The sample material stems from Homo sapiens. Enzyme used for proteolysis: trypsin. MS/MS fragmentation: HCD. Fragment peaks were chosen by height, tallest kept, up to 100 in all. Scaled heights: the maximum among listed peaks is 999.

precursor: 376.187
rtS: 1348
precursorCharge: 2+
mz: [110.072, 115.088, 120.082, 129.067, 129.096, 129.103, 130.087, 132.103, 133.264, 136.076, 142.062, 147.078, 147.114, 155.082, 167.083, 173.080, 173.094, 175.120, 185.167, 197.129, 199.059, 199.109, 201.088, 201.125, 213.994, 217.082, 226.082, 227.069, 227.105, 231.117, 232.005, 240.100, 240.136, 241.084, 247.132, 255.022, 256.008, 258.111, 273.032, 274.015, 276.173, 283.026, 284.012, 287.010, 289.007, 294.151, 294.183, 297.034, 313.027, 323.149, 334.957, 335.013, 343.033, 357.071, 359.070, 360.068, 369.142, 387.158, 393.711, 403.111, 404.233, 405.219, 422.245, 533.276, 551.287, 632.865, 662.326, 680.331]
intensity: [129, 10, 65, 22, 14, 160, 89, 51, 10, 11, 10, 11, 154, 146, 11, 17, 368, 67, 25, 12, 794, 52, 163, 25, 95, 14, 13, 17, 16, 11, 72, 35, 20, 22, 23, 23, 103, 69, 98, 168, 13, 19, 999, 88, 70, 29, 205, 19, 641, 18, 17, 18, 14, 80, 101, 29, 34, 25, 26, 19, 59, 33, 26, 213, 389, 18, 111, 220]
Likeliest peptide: AEEQFK (0.99)
PTMs: none; Formula: C33H50N8O12; Calculated monoisotopic mass: 750.3548 Da; Explained intensity: 34%; Bonds covered: 5 of 5; Protein's organism: Homo sapiens; Order not fixed by the main ion series: none
Annotation: 551.287 y4; 173.094 a2; 680.331 y5; 533.276 y4-H2O; 294.183 y2; 201.088 b2; 129.103 y1-H2O; 147.114 y1; 662.326 y5-H2O; 130.087 y1-NH3; 120.082 imm. F; 404.233 y3-H2O; 405.219 y3-NH3; 422.245 y3; 276.173 y2-H2O